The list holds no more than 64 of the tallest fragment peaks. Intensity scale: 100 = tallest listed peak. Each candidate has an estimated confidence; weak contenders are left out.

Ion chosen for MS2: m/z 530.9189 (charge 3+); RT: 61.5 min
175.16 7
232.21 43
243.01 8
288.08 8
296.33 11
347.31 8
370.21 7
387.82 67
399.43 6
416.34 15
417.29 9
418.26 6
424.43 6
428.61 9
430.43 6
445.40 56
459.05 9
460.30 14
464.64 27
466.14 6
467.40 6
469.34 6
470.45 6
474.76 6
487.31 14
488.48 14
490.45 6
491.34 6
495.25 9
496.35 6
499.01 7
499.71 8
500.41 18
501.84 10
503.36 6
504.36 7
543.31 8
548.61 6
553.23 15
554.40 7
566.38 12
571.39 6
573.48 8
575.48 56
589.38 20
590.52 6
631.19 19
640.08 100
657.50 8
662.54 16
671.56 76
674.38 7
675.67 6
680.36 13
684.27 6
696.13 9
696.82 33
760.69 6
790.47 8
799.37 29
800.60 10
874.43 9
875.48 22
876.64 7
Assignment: QAIEEMN[Deamidated]GKELDGR (0.98)
Mods: deamidation on N7; Calculated mass: 1589.7355 Da; Precursor mass error: -0.4 ppm; Backbone bonds with an ion: 12 of 13; Residues the ladder does not order: E5-M6
Ions assigned: {"y11++": 640.08, "b12-H2O++": 671.56, "y7++": 387.82, "y10++": 575.48, "y8++": 445.40, "y2": 232.21, "y12++": 696.82, "b7-H2O": 799.37, "y5": 589.38, "b5-H2O": 553.23, "y13+++": 488.48, "y4": 460.30, "b12++": 680.36, "b10++ or y10-H2O++": 566.38, "b9++ or y9-H2O++": 501.84, "b8": 874.43, "a5": 543.31, "y3": 347.31, "y1": 175.16, "b6-H2O": 684.27, "y5 M+1": 590.52}

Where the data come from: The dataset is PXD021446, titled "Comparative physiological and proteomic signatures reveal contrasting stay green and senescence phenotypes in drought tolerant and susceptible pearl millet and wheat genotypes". The study's record names Triticum aestivum and [Pennisetum] glaucum subsp. monodii. The proteins underwent trypsin digestion. Run on LTQ Orbitrap Elite, fragmented with CID. Fragment m/z values are accurate only to about 0.5.